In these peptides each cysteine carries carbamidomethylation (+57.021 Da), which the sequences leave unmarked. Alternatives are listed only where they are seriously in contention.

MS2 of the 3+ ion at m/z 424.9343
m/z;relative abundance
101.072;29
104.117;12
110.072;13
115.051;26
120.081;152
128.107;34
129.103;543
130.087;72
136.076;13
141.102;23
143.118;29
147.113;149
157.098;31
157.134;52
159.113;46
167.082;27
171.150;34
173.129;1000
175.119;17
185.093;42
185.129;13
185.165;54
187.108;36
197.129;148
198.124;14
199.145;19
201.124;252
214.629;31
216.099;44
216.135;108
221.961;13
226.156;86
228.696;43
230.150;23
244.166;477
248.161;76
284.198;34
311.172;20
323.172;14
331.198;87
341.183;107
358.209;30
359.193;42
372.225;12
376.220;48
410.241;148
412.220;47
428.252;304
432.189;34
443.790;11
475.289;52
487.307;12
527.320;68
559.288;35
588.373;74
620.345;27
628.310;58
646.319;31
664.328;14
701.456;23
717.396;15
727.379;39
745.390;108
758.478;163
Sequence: SLVSKGILVQTK
Probability: 0.99
Modifications: none | Elemental formula: C57H105N15O17 | Error: -0.2 ppm | Bond coverage: 10 of 11 | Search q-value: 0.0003 | Source protein: Histone H1.2 (H1-2, P15864) | Protein positions: 86-97 | Neutral mass: 1271.781 Da | Order not shown by the fragments: S1-L2
Identified fragments:
| m/z | ion |
|---|---|
| 101.072 | imm Q |
| 129.103 | y1-H2O |
| 130.087 | y1-NH3 |
| 147.113 | y1 |
| 173.129 | a2 |
| 201.124 | b2 |
| 230.150 | y2-H2O |
| 248.161 | y2 |
| 284.198 | int GIL |
| 358.209 | y3-H2O |
| 359.193 | y3-NH3 |
| 372.225 | int VSKG |
| 376.220 | y3 |
| 443.790 | y8(2+) |
| 475.289 | y4 |
| 487.307 | y9(2+) |
| 588.373 | y5 |
| 701.456 | y6 |
| 758.478 | y7 |

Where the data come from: Sampled organism(s): Mus musculus. Proteolysis was carried out with trypsin. What were the spectra measured on? Q Exactive HF. The peak lists were processed by MaxQuant, which moves fragments of known charge to their 1+ m/z.